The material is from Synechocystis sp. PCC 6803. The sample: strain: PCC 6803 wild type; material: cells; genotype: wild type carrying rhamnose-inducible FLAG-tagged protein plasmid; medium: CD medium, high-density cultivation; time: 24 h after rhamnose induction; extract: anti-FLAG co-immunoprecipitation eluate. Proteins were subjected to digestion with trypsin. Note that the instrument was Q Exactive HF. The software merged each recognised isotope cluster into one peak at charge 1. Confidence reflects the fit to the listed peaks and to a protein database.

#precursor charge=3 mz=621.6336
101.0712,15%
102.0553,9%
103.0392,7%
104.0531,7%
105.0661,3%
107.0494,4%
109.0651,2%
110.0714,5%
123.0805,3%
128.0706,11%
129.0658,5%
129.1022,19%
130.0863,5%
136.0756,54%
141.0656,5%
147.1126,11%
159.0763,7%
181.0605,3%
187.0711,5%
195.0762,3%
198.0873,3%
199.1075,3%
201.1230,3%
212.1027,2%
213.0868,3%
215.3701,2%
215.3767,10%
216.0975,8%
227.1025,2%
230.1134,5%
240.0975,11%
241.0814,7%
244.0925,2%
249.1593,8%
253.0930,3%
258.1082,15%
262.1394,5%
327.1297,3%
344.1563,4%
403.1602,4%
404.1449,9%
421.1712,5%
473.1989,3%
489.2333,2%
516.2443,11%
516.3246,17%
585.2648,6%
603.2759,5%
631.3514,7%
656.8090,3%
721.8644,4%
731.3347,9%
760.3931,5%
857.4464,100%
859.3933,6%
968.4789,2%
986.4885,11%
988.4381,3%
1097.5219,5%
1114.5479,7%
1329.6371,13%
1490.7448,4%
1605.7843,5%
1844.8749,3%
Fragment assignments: 147.1126 y1; 516.3246 y4; 631.3514 y5; 760.3931 y6; 857.4464 y7; 986.4885 y8; 1114.5479 y9; 1329.6371 y11; 721.8644 y12^2; 1605.7843 y13; 258.1082 b2; 421.1712 b3; 129.1022 y1-H2O; 130.0863 y1-NH3; 968.4789 y8-H2O; 1097.5219 y9-NH3; 656.8090 y11-NH3^2; 240.0975 b2-H2O; 241.0814 b2-NH3; 403.1602 b3-H2O; 404.1449 b3-NH3; 516.2443 b4-H2O; 603.2759 b5-H2O; 731.3347 b6-H2O; 859.3933 b7-H2O; 988.4381 b8-H2O; 101.0712 a1; 230.1134 a2; 198.0873 internal-SQ-H2O; 199.1075 internal-EP-CO; 201.1230 internal-LS; 216.0975 internal-SQ; 227.1025 internal-EP; 344.1563 internal-SQQ; 473.1989 internal-SQQE; 102.0553 immonium E; 136.0756 immonium Y
Potential peptides:
1. QEYLSQQEPEDNRVK (99%)
Modifications: none
Calculated mass: 1861.8806 Da
Cleavages seen: 10 of 14
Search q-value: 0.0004
Protein: Slr1512 protein (slr1512, P73953)
Organism: Synechocystis sp.
Order not shown by the fragments: Q1-E2, S5-Q6, N12-V14